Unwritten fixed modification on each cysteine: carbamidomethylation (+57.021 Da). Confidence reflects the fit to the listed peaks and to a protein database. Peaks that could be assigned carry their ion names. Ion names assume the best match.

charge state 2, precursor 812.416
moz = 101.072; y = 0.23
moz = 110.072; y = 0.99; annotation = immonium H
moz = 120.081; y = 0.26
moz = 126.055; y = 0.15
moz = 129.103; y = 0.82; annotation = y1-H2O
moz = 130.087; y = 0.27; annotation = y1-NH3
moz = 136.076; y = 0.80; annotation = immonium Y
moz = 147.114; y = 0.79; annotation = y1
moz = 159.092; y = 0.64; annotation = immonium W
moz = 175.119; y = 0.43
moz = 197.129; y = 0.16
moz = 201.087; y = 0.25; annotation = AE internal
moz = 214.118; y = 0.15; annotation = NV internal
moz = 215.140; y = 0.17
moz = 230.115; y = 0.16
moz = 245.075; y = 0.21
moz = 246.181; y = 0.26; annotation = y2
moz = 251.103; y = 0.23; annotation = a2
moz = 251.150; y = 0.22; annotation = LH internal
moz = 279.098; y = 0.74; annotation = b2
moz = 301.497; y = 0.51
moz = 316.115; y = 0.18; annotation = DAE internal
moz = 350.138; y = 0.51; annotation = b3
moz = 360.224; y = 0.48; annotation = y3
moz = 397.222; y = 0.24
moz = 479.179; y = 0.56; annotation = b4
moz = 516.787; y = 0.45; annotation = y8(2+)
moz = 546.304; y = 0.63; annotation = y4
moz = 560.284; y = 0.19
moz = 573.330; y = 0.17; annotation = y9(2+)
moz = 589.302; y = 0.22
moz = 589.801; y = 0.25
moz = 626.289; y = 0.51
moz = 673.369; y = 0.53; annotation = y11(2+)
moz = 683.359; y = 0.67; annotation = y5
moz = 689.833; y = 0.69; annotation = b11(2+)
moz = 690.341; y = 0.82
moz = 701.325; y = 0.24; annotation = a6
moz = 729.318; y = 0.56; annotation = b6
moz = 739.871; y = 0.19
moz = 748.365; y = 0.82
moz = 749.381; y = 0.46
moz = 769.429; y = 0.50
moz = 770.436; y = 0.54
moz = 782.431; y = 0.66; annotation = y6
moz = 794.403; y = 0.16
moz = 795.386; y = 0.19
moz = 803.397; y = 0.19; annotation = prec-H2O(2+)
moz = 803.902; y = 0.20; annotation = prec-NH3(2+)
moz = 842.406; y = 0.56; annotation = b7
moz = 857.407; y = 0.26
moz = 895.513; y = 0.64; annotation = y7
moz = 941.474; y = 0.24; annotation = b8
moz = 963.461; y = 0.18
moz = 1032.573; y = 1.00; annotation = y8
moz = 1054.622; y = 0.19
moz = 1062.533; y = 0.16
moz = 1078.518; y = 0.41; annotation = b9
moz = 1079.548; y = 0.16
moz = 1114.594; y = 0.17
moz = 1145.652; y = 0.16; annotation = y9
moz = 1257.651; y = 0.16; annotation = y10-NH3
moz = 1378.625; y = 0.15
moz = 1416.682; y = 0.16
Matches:
1) YDAELHIVHWNVK, 0.99
Mods: none | Formula: C76H110N20O20 | Intensity explained: 65% | Bonds covered: 11 of 12 | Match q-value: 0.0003 | Organism: Gallus gallus | Measured neutral mass: 1622.817 Da | Order taken from the database: Y1-D2

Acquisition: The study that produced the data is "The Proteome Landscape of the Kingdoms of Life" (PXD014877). Experimental condition: organism: Gallus gallus; fraction: high-pH fraction 7. Proteins were subjected to digestion with trypsin. Run on Q Exactive, fragmented with HCD.